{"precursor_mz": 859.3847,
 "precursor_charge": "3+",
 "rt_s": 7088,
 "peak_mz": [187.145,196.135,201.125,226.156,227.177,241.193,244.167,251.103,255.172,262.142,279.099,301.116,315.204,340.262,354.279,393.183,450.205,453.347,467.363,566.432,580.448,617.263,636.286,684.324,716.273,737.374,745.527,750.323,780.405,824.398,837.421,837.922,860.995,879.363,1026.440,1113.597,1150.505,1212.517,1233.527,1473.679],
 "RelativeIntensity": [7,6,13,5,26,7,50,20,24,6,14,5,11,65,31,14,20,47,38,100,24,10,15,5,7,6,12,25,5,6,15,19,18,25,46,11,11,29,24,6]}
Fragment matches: y2 +DK 262.142; y3 +M 393.183; y4 +G 450.205; y5 +W 636.286; y6 +N 750.323; y7 +E 879.363; y8 +F 1026.440; y9 +W 1212.517; b2 +DY 279.099; b12-H2O 1233.527; b12-H2O++ 617.263; a2 251.103
Sequence: DYMSGHSLSTATLWFENWGMDK
Confidence: fairly confident, 90%
PTMs: none
Calculated mass: 2575.1148 Da
Precursor error: +6.8 ppm
Intensity explained: 30%
Cleavages seen: 9 of 21
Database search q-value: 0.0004
Protein: Hemelipoglycoprotein, putative (IscW_ISCW021709, B7Q406)
Order not shown by the fragments: D1-Y2, M3-L13, D21-K22

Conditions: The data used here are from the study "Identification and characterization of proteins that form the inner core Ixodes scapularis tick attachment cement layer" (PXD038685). Species listed for the study: Ixodes scapularis and Oryctolagus cuniculus. Experimental condition: extract: urea protein extract, trypsin digest. The enzyme used for digestion was trypsin. Acquisition was done on Q Exactive HF.